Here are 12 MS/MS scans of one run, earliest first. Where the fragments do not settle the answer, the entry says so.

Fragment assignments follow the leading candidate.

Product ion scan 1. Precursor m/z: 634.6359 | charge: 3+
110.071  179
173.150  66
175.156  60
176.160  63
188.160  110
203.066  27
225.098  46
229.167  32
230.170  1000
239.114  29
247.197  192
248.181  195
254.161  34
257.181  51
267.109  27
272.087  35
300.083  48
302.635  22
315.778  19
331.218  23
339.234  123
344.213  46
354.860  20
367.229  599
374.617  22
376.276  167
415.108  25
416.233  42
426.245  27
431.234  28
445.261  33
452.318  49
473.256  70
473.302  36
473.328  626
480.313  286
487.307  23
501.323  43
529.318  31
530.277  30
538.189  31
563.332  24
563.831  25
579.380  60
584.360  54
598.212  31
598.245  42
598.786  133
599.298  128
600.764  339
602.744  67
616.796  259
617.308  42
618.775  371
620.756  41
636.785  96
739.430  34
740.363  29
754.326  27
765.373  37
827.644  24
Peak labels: 376.276 -> y1 +K[TMT6plex], 473.328 -> y2 +P, 344.213 -> b1 +[TMT6plex]-N, 473.256 -> b2 +E, 530.277 -> b3 +G, 617.308 -> b4 +S, 599.298 -> b4-H2O, 445.261 -> a2, 230.170 -> tag ion
Interpretation: [TMT6plex]-NEGSPS[Phospho]PRQS[Phospho]PK[TMT6plex]
ID confidence: 0.75
Competing matches: [TMT6plex]-NEGS[Phospho]PSPRQS[Phospho]PK[TMT6plex] 0.15; [TMT6plex]-NEGS[Phospho]PS[Phospho]PRQSPK[TMT6plex] 0.05
The peaks do not settle the modification site.
Precursor neutral mass: 1900.886 Da

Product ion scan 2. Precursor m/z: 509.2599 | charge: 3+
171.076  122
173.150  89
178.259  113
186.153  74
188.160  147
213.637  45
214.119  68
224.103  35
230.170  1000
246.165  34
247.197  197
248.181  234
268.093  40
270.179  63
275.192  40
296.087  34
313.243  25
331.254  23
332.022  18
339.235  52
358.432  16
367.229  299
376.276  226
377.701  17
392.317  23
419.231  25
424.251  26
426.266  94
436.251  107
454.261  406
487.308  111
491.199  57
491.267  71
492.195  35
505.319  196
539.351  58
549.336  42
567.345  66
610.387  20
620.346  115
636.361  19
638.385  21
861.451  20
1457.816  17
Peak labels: 376.276 -> y1 +K[TMT6plex], 505.319 -> y2 +E, 620.346 -> y3 +D, 367.229 -> b1 +[TMT6plex]-H, 454.261 -> b2 +S, 567.345 -> b3 +L, 638.385 -> b4 +A, 487.308 -> y2-H2O, 861.451 -> y6-H3PO4, 436.251 -> b2-H2O, 549.336 -> b3-H2O, 339.235 -> a1, 426.266 -> a2, 539.351 -> a3, 610.387 -> a4, 230.170 -> tag ion
Interpretation: [TMT6plex]-HSLAS[Phospho]TDEK[TMT6plex]
ID confidence: 0.60
Competing matches: [TMT6plex]-HSLAST[Phospho]DEK[TMT6plex] 0.35
The peaks do not settle the modification site.
Precursor neutral mass: 1524.758 Da

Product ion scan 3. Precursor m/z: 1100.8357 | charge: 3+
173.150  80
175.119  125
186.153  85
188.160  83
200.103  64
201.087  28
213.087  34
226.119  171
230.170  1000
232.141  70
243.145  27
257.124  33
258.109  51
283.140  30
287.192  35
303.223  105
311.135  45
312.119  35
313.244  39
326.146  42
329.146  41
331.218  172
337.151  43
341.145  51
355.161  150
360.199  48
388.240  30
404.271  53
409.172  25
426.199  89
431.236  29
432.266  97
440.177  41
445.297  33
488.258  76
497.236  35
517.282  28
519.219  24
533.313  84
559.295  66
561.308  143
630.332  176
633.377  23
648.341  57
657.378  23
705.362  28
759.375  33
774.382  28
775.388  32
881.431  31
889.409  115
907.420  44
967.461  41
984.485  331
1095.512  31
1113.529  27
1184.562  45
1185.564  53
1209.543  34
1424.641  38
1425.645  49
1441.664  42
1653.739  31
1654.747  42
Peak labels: 175.119 -> y1 +R, 232.141 -> y2 +G, 360.199 -> y3 +Q, 431.236 -> y4 +A, 488.258 -> y5 +G, 559.295 -> y6 +A, 630.332 -> y7 +A, 759.375 -> y8 +E, 984.485 -> y10 +PQ, 1113.529 -> y11 +E, 1184.562 -> y12 +A, 1441.664 -> y14 +QE, 1653.739 -> y16 +PD, 331.218 -> b1 +[TMT6plex]-T, 432.266 -> b2 +T, 561.308 -> b3 +E, 648.341 -> b4 +S, 705.362 -> b5 +G, 907.420 -> b7 +SD, 967.461 -> y10-NH3, 1095.512 -> y11-H2O, 1424.641 -> y14-NH3, 774.382 -> b6-H2O, 889.409 -> b7-H2O, 775.388 -> b11-H3PO4++, 881.431 -> b13-H3PO4++, 303.223 -> a1, 404.271 -> a2, 533.313 -> a3, 200.103 -> int AQ, 201.087 -> int EA, 213.087 -> int PD, 226.119 -> int PQ, 257.124 -> int GAQ, 258.109 -> int QE, 311.135 -> int QEA-H2O, 329.146 -> int QEA, 337.151 -> int EPQ-H2O, 341.145 -> int PDQ, 355.161 -> int EPQ, 426.199 -> int AEPQ, 445.297 -> int SK[TMT6plex], 497.236 -> int PQEAA, 657.378 -> int SK[TMT6plex]PD, 230.170 -> tag ion, 1185.564 -> y12 13C, 1425.645 -> y14-NH3 13C, 1654.747 -> y16 13C
Interpretation: [TMT6plex]-TTESGSDS[Phospho]ESK[TMT6plex]PDQEAEPQEAAGAQGR
ID confidence: 0.55
Competing matches: [TMT6plex]-TTESGSDSES[Phospho]K[TMT6plex]PDQEAEPQEAAGAQGR 0.35; [TMT6plex]-TTESGS[Phospho]DSESK[TMT6plex]PDQEAEPQEAAGAQGR 0.05
The peaks do not settle the modification site.
Precursor neutral mass: 3299.485 Da

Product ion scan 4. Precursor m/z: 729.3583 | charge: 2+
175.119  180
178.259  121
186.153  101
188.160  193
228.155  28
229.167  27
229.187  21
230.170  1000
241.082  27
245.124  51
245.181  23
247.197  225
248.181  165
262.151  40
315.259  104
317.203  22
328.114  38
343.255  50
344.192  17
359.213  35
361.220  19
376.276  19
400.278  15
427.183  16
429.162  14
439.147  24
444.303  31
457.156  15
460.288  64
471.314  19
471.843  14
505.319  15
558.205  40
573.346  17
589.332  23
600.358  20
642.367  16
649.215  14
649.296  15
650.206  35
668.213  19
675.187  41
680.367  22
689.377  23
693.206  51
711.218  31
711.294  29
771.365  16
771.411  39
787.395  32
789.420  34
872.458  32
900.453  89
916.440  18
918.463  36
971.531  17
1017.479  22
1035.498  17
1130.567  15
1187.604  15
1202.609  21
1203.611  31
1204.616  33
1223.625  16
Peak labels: 175.119 -> y1 +R, 262.151 -> y2 +S, 361.220 -> y3 +V, 460.288 -> y4 +V, 589.332 -> y5 +E, 343.255 -> b1 +[TMT6plex]-I, 444.303 -> b2 +T, 573.346 -> b3 +E, 245.124 -> y2-NH3, 344.192 -> y3-NH3, 787.395 -> y7-H3PO4, 916.440 -> y8-H3PO4, 1017.479 -> y9-H3PO4, 642.367 -> b4-H3PO4, 771.411 -> b5-H3PO4, 900.453 -> b6-H3PO4, 315.259 -> a1, 680.367 -> precursor-H3PO4++, 230.170 -> tag ion
Interpretation: [TMT6plex]-ITES[Phospho]EEVVSR
ID confidence: 0.99
Modifications: a TMT 6/10/11-plex tag on the N-terminus and phosphorylation on S4
Backbone bonds with an ion: 8 of 9
Precursor neutral mass: 1456.702 Da

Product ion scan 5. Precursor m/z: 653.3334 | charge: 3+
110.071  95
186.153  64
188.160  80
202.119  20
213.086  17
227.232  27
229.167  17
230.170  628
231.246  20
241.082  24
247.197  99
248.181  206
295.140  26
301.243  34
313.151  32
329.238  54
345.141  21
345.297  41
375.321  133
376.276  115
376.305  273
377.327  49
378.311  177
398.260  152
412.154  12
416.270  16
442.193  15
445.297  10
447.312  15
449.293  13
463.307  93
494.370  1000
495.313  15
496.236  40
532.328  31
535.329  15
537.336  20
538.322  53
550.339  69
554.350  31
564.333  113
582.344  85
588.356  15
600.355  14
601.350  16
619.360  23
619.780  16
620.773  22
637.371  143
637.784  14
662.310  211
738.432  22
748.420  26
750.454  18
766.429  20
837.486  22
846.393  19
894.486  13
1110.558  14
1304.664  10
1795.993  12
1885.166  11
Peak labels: 376.276 -> y1 +K[TMT6plex], 463.307 -> y2 +S, 550.339 -> y3 +S, 637.371 -> y4 +S, 750.454 -> y5 +L, 837.486 -> y6 +S, 329.238 -> b1 +[TMT6plex]-V, 496.236 -> b2 +S[Phospho], 445.297 -> y2-H2O, 532.328 -> y3-H2O, 619.360 -> y4-H2O, 398.260 -> b2-H3PO4, 495.313 -> b3-H3PO4, 582.344 -> b4-H3PO4, 662.310 -> b4-H2O, 766.429 -> b6-H3PO4, 846.393 -> b6-H2O, 894.486 -> b7-H3PO4, 1110.558 -> b9-H3PO4, 301.243 -> a1, 295.140 -> int PSQ-H2O, 313.151 -> int PSQ, 345.141 -> int SQE, 442.193 -> int PSQE, 230.170 -> tag ion
Interpretation: [TMT6plex]-VS[Phospho]PSPSQESLSSSK[TMT6plex]
ID confidence: 0.95
Modifications: a TMT 6/10/11-plex tag on the N-terminus, phosphorylation on S2 and a TMT 6/10/11-plex tag on K14
Backbone bonds with an ion: 8 of 13
Precursor neutral mass: 1956.978 Da

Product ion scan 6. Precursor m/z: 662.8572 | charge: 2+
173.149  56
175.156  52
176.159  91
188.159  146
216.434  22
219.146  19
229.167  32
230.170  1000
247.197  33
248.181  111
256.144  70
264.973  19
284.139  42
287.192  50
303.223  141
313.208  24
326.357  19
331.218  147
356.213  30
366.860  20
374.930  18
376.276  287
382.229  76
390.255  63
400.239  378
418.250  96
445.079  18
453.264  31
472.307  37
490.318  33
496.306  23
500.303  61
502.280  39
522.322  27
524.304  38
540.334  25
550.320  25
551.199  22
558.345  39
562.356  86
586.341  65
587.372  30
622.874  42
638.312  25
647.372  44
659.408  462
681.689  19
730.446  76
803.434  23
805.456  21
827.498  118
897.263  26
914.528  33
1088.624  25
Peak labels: 376.276 -> y1 +K[TMT6plex], 562.356 -> y2 +W, 659.408 -> y3 +P, 730.446 -> y4 +A, 827.498 -> y5 +P, 331.218 -> b1 +[TMT6plex]-T, 400.239 -> b2-H3PO4, 303.223 -> a1, 230.170 -> tag ion
Interpretation: [TMT6plex]-TS[Phospho]PAPWK[TMT6plex]
ID confidence: 0.95
Modifications: a TMT 6/10/11-plex tag on the N-terminus, phosphorylation on S2 and a TMT 6/10/11-plex tag on K7
Backbone bonds with an ion: 6 of 6
Precursor neutral mass: 1323.700 Da

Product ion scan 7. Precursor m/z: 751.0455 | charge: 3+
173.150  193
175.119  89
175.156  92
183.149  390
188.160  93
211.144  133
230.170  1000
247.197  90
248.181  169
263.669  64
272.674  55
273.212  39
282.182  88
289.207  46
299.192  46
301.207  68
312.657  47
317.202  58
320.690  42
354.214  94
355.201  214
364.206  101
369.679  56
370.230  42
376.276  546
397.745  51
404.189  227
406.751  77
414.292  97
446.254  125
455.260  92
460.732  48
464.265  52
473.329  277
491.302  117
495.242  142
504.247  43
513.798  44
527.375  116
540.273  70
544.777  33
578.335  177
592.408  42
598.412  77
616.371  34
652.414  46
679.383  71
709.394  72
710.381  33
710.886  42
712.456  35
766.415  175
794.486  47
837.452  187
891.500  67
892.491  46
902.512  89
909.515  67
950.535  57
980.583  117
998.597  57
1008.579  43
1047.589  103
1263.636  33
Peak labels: 376.276 -> y1 +K[TMT6plex], 491.302 -> y2 +D, 578.335 -> y3 +S, 679.383 -> y4 +T, 766.415 -> y5 +S, 837.452 -> y6 +A, 950.535 -> y7 +I, 1047.589 -> y8 +P, 312.657 -> b3++ +[TMT6plex]-S[Phospho]AR, 369.679 -> b4++ +N, 370.230 -> b2-H3PO4, 263.669 -> b3-H3PO4++, 320.690 -> b4-H3PO4++, 404.189 -> b5-H3PO4++, 460.732 -> b6-H3PO4++, 504.247 -> b7-H3PO4++, 282.182 -> int PIA, 230.170 -> tag ion
Interpretation: [TMT6plex]-S[Phospho]ARNS[Phospho]ISVPIASTSDK[TMT6plex]
ID confidence: 0.95
Modifications: a TMT 6/10/11-plex tag on the N-terminus, phosphorylation on S1, phosphorylation on S5 and a TMT 6/10/11-plex tag on K16
Backbone bonds with an ion: 10 of 15
Precursor neutral mass: 2250.115 Da

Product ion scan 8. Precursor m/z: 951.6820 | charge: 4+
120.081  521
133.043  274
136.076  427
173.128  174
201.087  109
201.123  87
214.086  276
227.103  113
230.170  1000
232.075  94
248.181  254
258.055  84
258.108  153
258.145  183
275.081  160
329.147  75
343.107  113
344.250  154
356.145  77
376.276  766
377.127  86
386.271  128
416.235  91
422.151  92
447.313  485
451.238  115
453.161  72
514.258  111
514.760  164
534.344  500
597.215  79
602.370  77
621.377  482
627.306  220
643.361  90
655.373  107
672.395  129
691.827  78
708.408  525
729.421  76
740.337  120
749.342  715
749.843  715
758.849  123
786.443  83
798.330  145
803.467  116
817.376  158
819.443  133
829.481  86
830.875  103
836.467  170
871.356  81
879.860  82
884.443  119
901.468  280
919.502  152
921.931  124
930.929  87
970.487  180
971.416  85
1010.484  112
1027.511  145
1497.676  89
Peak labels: 376.276 -> y1 +K[TMT6plex], 447.313 -> y2 +A, 534.344 -> y3 +S, 621.377 -> y4 +S, 708.408 -> y5 +S, 836.467 -> y6 +Q, 386.271 -> b1 +[TMT6plex]-R, 672.395 -> b5, 729.421 -> b6 +G, 786.443 -> b7 +G, 901.468 -> b8 +D, 451.238 -> b8++, 798.330 -> b14++, 879.860 -> b15++ +Y, 819.443 -> y6-NH3, 919.502 -> y7-CH4SO, 655.373 -> b5-NH3, 884.443 -> b8-NH3, 970.487 -> b9-H3PO4, 1027.511 -> b10-H3PO4, 514.258 -> b10-H3PO4++, 627.306 -> b12-H3PO4++, 691.827 -> b13-H3PO4++, 1497.676 -> b14-H3PO4, 749.342 -> b14-H3PO4++, 830.875 -> b15-H3PO4++, 871.356 -> b15-NH3++, 930.929 -> b17-H3PO4++, 173.128 -> int LS-CO, 201.087 -> int AE, 201.123 -> int LS, 227.103 -> int PE, 232.075 -> int AC[Carbamidomethyl], 258.108 -> int GAE, 258.145 -> int SLG, 275.081 -> int C[Carbamidomethyl]N, 329.147 -> int GAEA, 356.145 -> int PEE, 422.151 -> int C[Carbamidomethyl]NF, 120.081 -> imm F, 133.043 -> imm C(cam), 136.076 -> imm Y, 230.170 -> tag ion, 749.843 -> b14-H3PO4++ 13C
Interpretation: [TMT6plex]-RGTGAGGDS[Phospho]GPEEDYLSLGAEAC[Carbamidomethyl]NFM[Oxidation]QSSSAK[TMT6plex]
ID confidence: 0.99
Modifications: a TMT 6/10/11-plex tag on the N-terminus, phosphorylation on S9, carbamidomethylation on C23, oxidation on M26 and a TMT 6/10/11-plex tag on K32
Backbone bonds with an ion: 13 of 31
Precursor neutral mass: 3802.699 Da

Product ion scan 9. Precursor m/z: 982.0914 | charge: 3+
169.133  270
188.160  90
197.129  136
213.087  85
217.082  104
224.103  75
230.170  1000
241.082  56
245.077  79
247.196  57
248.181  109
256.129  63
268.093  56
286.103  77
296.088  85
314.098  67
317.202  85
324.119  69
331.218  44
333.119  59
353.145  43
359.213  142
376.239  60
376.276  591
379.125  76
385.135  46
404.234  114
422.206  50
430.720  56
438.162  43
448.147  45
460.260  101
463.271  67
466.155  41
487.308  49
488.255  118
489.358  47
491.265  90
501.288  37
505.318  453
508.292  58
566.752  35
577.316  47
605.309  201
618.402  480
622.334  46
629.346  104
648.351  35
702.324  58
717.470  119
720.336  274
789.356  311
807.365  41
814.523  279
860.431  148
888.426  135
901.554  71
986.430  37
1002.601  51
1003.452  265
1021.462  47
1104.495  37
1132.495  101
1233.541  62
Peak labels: 376.276 -> y1 +K[TMT6plex], 505.318 -> y2 +E, 618.402 -> y3 +L, 717.470 -> y4 +V, 814.523 -> y5 +P, 901.554 -> y6 +S, 1002.601 -> y7 +T, 317.202 -> b1 +[TMT6plex]-S, 404.234 -> b2 +S, 491.265 -> b3 +S, 605.309 -> b4 +N, 720.336 -> b5 +D, 487.308 -> y2-H2O, 702.324 -> b5-H2O, 789.356 -> b6-H3PO4, 888.426 -> b7-H3PO4, 1003.452 -> b8-H3PO4, 1132.495 -> b9-H3PO4, 376.239 -> a2, 463.271 -> a3, 577.316 -> a4, 169.133 -> int PV-CO, 197.129 -> int PV, 217.082 -> int DT, 245.077 -> int DE, 230.170 -> tag ion
Interpretation: [TMT6plex]-SSSNDS[Phospho]VDEETAES[Phospho]DTSPVLEK[TMT6plex]
ID confidence: 0.50
Competing matches: [TMT6plex]-SSSNDS[Phospho]VDEET[Phospho]AESDTSPVLEK[TMT6plex] 0.25; [TMT6plex]-SSSNDSVDEET[Phospho]AES[Phospho]DTSPVLEK[TMT6plex] 0.20
The peaks do not settle the modification site.
Precursor neutral mass: 2943.252 Da

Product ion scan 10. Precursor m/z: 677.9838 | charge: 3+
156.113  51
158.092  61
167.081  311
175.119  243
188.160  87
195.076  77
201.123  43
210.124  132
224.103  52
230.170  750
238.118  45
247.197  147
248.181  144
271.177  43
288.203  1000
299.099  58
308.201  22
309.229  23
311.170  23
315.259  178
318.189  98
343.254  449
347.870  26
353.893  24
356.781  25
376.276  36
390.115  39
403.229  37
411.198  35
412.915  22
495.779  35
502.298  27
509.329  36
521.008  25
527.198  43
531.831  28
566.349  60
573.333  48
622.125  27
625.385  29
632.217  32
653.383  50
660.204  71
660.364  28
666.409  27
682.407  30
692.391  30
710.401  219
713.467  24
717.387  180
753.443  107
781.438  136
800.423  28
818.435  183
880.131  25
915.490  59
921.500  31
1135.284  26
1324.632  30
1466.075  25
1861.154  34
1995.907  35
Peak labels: 175.119 -> y1 +R, 288.203 -> y2 +I, 403.229 -> y3 +D, 502.298 -> y4 +V, 573.333 -> y5 +A, 660.364 -> y6 +S, 717.387 -> y7 +G, 818.435 -> y8 +T, 915.490 -> y9 +P, 343.254 -> b1 +[TMT6plex]-L, 158.092 -> y1-NH3, 271.177 -> y2-NH3, 800.423 -> y8-H2O, 509.329 -> b3-H3PO4, 566.349 -> b4-H3PO4, 653.383 -> b5-H3PO4, 710.401 -> b6-H3PO4, 781.438 -> b7-H3PO4, 315.259 -> a1, 230.170 -> tag ion
Interpretation: [TMT6plex]-LPS[Phospho]GSGAAS[Phospho]PTGSAVDIR
ID confidence: 0.70
Competing matches: [TMT6plex]-LPSGS[Phospho]GAAS[Phospho]PTGSAVDIR 0.30
The peaks do not settle the modification site.
Precursor neutral mass: 2030.930 Da

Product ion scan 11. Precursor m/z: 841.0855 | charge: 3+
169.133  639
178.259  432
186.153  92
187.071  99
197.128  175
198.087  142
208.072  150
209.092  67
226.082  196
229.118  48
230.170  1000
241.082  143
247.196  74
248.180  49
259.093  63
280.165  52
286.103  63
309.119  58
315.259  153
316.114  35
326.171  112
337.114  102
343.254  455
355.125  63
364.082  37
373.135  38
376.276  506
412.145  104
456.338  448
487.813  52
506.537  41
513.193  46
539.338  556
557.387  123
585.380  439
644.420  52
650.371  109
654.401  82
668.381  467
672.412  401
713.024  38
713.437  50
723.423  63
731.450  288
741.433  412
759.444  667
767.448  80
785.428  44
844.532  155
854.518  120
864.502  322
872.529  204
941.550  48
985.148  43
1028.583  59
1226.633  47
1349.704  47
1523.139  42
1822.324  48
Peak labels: 376.276 -> y1 +K[TMT6plex], 539.338 -> y2 +Y, 668.381 -> y3 +E, 767.448 -> y4 +V, 864.502 -> y5 +P, 343.254 -> b1 +[TMT6plex]-L, 456.338 -> b2 +L, 585.380 -> b3 +E, 672.412 -> b4 +S, 759.444 -> b5 +S, 872.529 -> b6 +L, 650.371 -> y3-H2O, 654.401 -> b4-H2O, 741.433 -> b5-H2O, 854.518 -> b6-H2O, 941.550 -> b7-H3PO4, 1028.583 -> b8-H3PO4, 315.259 -> a1, 557.387 -> a3, 644.420 -> a4, 731.450 -> a5, 844.532 -> a6, 169.133 -> int PV-CO, 187.071 -> int EG, 197.128 -> int PV, 229.118 -> int VE, 241.082 -> int EE-H2O, 259.093 -> int EE, 316.114 -> int EGE, 326.171 -> int EPV, 230.170 -> tag ion
Interpretation: [TMT6plex]-LLESSLS[Phospho]SSEGEEPVEYK[TMT6plex]
ID confidence: 0.55
Competing matches: [TMT6plex]-LLESSLSS[Phospho]SEGEEPVEYK[TMT6plex] 0.25; [TMT6plex]-LLESSLSSS[Phospho]EGEEPVEYK[TMT6plex] 0.20
The peaks do not settle the modification site.
Precursor neutral mass: 2520.235 Da

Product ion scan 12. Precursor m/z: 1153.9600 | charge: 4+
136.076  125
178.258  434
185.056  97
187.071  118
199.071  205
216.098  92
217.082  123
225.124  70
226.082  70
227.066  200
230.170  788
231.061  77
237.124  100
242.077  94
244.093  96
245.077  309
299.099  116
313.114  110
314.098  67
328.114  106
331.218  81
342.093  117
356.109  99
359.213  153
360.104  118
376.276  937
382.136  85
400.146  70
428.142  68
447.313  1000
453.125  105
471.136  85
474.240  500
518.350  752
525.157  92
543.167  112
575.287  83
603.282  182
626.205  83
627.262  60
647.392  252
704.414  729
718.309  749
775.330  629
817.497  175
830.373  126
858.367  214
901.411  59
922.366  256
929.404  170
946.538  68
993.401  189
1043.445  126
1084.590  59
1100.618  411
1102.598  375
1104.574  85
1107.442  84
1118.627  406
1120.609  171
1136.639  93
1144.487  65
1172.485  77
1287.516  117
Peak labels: 376.276 -> y1 +K[TMT6plex], 447.313 -> y2 +A, 518.350 -> y3 +A, 647.392 -> y4 +E, 704.414 -> y5 +G, 817.497 -> y6 +L, 946.538 -> y7 +E, 359.213 -> b1 +[TMT6plex]-E, 474.240 -> b2 +D, 603.282 -> b3 +E, 718.309 -> b4 +D, 775.330 -> b5 +G, 922.366 -> b6 +M[Oxidation], 993.401 -> b7 +A, 1107.442 -> b8 +N, 858.367 -> b6-CH4SO, 929.404 -> b7-CH4SO, 1043.445 -> b8-CH4SO, 1172.485 -> b9-CH4SO, 1287.516 -> b10-CH4SO, 331.218 -> a1, 575.287 -> a3, 187.071 -> int DA, 216.098 -> int NT, 217.082 -> int DE-CO, 226.082 -> int NE-H2O, 227.066 -> int DE-H2O, 231.061 -> int DD, 244.093 -> int NE, 245.077 -> int DE, 342.093 -> int DED-H2O, 360.104 -> int DED, 136.076 -> imm Y, 230.170 -> tag ion
Interpretation: [TMT6plex]-EDEDGM[Oxidation]ANEDELDNTYTGS[Phospho]GDEDALS[Phospho]EEDDELGEAAK[TMT6plex]
ID confidence: 0.15
Competing matches: [TMT6plex]-EDEDGM[Oxidation]ANEDELDNT[Phospho]YTGS[Phospho]GDEDALSEEDDELGEAAK[TMT6plex] 0.10; [TMT6plex]-EDEDGM[Oxidation]ANEDELDNT[Phospho]YTGSGDEDALS[Phospho]EEDDELGEAAK[TMT6plex] 0.10; [TMT6plex]-EDEDGM[Oxidation]ANEDELDNTYT[Phospho]GS[Phospho]GDEDALSEEDDELGEAAK[TMT6plex] 0.10; anything else 0.55
The peaks do not settle the modification site.
Precursor neutral mass: 4611.811 Da

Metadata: The sample was prepared from Homo sapiens. Urea lysis, TCEP/chloroacetamide, Lys-C/trypsin digestion, HLB desalting; TiO2 phosphopeptide enrichment; TMT6plex labelling, pooling, high-pH RP fractionation; nLC1000 with 50 cm EasySpray C18, 70 min gradient, Orbitrap Fusion Lumos DDA positive mode, HCD. Sample conditions: strain: SGBS; material: preadipocyte cells; extract: TiO2-enriched phosphopeptides; multiplexed conditions: control and GPR146 knockdown, 3 replicates each. Protease used: trypsin. Fragmentation was carried out by HCD, with Orbitrap Fusion Lumos as the instrument.